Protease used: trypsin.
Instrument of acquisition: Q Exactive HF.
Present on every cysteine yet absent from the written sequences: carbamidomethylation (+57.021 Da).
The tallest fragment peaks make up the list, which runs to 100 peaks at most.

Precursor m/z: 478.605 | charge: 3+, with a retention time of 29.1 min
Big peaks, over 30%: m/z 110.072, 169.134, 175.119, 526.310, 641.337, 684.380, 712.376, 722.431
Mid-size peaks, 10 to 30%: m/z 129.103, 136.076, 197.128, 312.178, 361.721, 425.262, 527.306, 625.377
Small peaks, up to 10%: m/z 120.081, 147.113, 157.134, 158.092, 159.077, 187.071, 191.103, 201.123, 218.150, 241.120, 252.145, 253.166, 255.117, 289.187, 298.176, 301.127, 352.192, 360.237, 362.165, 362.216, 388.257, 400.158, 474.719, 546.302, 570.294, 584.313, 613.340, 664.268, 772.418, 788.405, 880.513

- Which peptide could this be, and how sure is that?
  LRDAAGGAPVTLHR, 0.99

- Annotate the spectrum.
  526.310 y4, 712.376 b8, 684.380 a8, 641.337 b7, 169.134 internal-PV-CO, 110.072 imm H, 722.431 y6, 175.119 y1, 625.377 y5, 361.721 y6(2+), 197.128 internal-PV, 425.262 y3, 312.178 y2, 159.077 internal-DA-CO, 298.176 internal-PVT, 201.123 internal-VT, 613.340 a7, 584.313 b6, 187.071 internal-DA, 158.092 y1-NH3, 253.166 b2-NH3

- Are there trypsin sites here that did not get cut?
  n = 1; after R2.

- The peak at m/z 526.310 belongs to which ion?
  m/z: 526.310 | Ion: y4 | Description: the last 4 residues (TLHR), charge 1+

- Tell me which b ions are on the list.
  b6, b7 and b8.